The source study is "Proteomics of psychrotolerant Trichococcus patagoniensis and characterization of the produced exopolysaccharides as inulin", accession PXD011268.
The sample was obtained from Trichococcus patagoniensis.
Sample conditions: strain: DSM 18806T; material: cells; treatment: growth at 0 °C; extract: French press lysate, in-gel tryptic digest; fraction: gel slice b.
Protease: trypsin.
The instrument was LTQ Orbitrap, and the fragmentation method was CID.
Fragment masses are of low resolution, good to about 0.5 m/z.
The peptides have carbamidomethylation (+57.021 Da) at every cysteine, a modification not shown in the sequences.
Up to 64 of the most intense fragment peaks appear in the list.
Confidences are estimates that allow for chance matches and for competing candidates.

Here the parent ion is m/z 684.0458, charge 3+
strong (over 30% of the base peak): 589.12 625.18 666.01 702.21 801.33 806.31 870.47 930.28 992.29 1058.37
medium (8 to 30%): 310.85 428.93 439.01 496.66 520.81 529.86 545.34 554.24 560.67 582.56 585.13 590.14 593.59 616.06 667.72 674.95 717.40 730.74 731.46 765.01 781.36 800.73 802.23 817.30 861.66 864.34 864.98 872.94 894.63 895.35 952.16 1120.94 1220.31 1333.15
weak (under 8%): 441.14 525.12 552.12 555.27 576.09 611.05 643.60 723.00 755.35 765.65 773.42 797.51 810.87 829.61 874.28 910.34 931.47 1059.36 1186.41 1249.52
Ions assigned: y5 at 589.12, y6 +I at 702.21, y7 +V at 801.33, y8 +E at 930.28, y9 +Q at 1058.37, y9²⁺ at 529.86, y10 +Q at 1186.41, y10²⁺ at 593.59, y14²⁺ at 806.31, y15²⁺ +K at 870.47, b2 +YF at 310.85, b3 +K at 439.01, b7 at 864.34, b8 +Q at 992.29, b8²⁺ at 496.66, b9²⁺ +Q at 560.67, b10 +E at 1249.52, b10²⁺ at 625.18, b11²⁺ +V at 674.95, b12²⁺ +I at 731.46, b16²⁺ at 952.16, y9-H2O²⁺ at 520.81, y10-NH3²⁺ or y10-H2O²⁺ at 585.13, y5 iso1 at 590.14, y7 iso1 at 802.23, y8 iso1 at 931.47, y9 iso1 at 1059.36
Likeliest peptide: YFKPTQVQQEVIPMTLK, very strong
Mods: none
Chemical formula: C95H152N22O26S
Mass error: +9.1 ppm
Intensity explained: 64%
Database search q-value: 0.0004